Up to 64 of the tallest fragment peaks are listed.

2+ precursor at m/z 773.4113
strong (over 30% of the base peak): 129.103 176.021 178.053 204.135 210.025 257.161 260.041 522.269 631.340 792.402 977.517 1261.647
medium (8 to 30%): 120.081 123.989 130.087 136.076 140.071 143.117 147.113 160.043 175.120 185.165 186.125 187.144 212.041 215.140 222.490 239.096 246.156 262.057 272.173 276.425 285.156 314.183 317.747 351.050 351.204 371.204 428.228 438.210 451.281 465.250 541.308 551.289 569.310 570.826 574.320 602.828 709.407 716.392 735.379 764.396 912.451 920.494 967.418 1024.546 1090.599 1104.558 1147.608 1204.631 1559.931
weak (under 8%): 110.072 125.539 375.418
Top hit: GGGIGGGIGKGGGVGGGFGK, probability 0.99
Elemental formula: C66H108N22O21
Calculated mass: 1544.8059 Da
Precursor mass error: +1.4 ppm
Explained intensity: 49%
Bonds covered: 14 of 19
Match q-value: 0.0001
Protein match: Transmembrane protein (KRATOS, Q9LW52)
Position in protein: 197-216
Precursor neutral mass: 1544.808 Da
Stretches of unproven order: G3-I4, G12-V14
Ion assignments:
m/z 120.081: imm(F)
m/z 129.103: y1-H2O
m/z 130.087: y1-NH3
m/z 147.113: y1
m/z 186.125: y2-H2O
m/z 204.135: y2
m/z 257.161: a4
m/z 285.156: b4
m/z 351.204: y3
m/z 438.210: b7-H2O
m/z 465.250: y5
m/z 522.269: y6
m/z 541.308: a8
m/z 551.289: b8-H2O
m/z 569.310: b8
m/z 574.320: y14++
m/z 602.828: y15++
m/z 631.340: y16++
m/z 716.392: y18++
m/z 735.379: y9
m/z 764.396: prec-H2O++
m/z 792.402: y10
m/z 920.494: y11
m/z 977.517: y12
m/z 1024.546: b14
m/z 1090.599: y13
m/z 1147.608: y14
m/z 1204.631: y15
m/z 1261.647: y16

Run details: The sample was prepared from Arabidopsis thaliana. Digested with trypsin. Source instrument: Q Exactive.